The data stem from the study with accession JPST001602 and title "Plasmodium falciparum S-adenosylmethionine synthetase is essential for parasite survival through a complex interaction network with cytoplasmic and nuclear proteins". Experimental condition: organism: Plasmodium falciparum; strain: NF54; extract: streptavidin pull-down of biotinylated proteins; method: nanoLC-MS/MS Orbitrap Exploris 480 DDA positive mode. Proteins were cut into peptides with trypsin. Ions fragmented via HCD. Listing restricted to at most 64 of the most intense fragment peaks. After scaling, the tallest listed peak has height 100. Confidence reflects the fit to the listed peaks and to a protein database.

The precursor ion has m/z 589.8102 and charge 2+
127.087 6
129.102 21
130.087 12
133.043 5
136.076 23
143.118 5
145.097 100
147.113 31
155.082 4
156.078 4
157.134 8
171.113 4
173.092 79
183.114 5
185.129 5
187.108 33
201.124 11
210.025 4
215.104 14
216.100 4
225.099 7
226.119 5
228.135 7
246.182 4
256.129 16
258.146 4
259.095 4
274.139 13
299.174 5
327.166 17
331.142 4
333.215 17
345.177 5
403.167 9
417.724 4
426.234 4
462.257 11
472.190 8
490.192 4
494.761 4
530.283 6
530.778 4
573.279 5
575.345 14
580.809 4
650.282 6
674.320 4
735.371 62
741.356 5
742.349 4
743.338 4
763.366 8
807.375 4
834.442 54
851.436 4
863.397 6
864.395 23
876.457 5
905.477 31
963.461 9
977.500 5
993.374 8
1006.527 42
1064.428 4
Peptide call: TATAVC[+57.0215]LESVK (near certain)
Mods: carbamidomethylation on C6
Calculated mass: 1177.6013 Da
Precursor error: +3.9 ppm
Matched intensity: 72%
Cleavages seen: 9 of 10
Precursor neutral mass: 1177.606 Da
Ion assignments:
127.087 6 n/a
129.102 21 y1-H2O
130.087 12 y1-NH3
133.043 5 C(cam) immonium
136.076 23 n/a
143.118 5 int(AV-CO)
145.097 100 a2
147.113 31 y1
155.082 4 b2-H2O
156.078 4 n/a
157.134 8 n/a
171.113 4 int(AV)
173.092 79 b2
183.114 5 n/a
185.129 5 n/a
187.108 33 int(SV)
201.124 11 n/a
210.025 4 n/a
215.104 14 n/a
216.100 4 n/a
225.099 7 n/a
226.119 5 n/a
228.135 7 n/a
246.182 4 y2
256.129 16 b3-H2O
258.146 4 n/a
259.095 4 n/a
274.139 13 b3
299.174 5 n/a
327.166 17 b4-H2O
331.142 4 int(AVC[+57.0215])
333.215 17 y3
345.177 5 b4
403.167 9 int(C[+57.0215]LE)
417.724 4 y7++
426.234 4 b5-H2O
462.257 11 y4
472.190 8 n/a
490.192 4 n/a
494.761 4 y9-H2O++
530.283 6 y10-H2O++
530.778 4 n/a
573.279 5 n/a
575.345 14 y5
580.809 4 precursor-H2O++
650.282 6 n/a
674.320 4 n/a
735.371 62 y6
741.356 5 n/a
742.349 4 n/a
743.338 4 n/a
763.366 8 n/a
807.375 4 n/a
834.442 54 y7
851.436 4 n/a
863.397 6 n/a
864.395 23 n/a
876.457 5 n/a
905.477 31 y8
963.461 9 n/a
977.500 5 n/a
993.374 8 n/a
1006.527 42 y9
1064.428 4 n/a
Looks chimeric with: DSTLIMEGEGK/2 at m/z 590.28, with y6 (650.282), y7 (763.366), y8 (876.457), y9 (977.500)